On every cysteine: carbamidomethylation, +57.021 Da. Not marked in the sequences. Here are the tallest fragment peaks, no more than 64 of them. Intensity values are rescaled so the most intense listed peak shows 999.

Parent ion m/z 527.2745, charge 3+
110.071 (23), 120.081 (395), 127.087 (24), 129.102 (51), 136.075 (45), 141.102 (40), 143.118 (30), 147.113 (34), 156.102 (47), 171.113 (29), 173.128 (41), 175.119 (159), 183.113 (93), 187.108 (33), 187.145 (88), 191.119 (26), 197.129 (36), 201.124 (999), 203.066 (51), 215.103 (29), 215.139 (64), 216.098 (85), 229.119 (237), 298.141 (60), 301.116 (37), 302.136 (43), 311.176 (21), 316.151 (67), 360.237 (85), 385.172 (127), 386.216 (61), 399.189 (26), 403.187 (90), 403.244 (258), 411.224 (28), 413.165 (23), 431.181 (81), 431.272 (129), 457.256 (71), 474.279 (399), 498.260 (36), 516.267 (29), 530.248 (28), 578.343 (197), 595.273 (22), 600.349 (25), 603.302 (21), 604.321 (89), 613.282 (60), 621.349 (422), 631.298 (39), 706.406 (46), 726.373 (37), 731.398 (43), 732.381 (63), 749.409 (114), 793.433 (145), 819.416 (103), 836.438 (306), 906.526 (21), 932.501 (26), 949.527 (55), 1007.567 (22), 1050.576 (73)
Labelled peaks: y1+ +R 175.119, y3+ +LW 474.279, y4+ +F 621.349, y4++ 311.176, y7+ +ASG 836.438, y8+ +L 949.527, b5+ 631.298, b5++ 316.151, y3-NH3+ 457.256, y4-NH3+ 604.321, y7-NH3+ 819.416, y8-NH3+ 932.501, b5-H2O+ 613.282, b6-H2O+ 726.373, a2+ 216.098, a5+ 603.302, int. QIHH 516.267, immonium H 110.071, immonium F 120.081
Possible sequences:
1. DQIHHLASGFLWR [0.80]
2. DQIHHLSAGFLWR [0.05]
The order of two neighbouring residues is in doubt.
Observed mass: 1578.802 Da

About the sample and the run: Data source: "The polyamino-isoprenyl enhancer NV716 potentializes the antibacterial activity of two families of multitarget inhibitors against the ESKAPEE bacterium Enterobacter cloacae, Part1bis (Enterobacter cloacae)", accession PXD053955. Biological source: Enterobacter cloacae. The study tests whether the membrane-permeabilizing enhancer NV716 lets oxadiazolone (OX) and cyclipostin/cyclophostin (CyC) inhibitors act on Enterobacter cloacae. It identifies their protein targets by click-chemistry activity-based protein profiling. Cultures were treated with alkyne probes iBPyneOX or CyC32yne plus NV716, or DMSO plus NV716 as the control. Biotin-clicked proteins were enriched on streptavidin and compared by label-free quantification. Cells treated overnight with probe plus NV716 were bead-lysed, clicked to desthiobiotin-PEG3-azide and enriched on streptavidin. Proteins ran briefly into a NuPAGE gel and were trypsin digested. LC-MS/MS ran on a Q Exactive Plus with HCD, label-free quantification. The protease here was trypsin. The instrument was Q Exactive Plus. Multiply charged fragments may be listed at their singly charged m/z, since the data were charge-deconvoluted.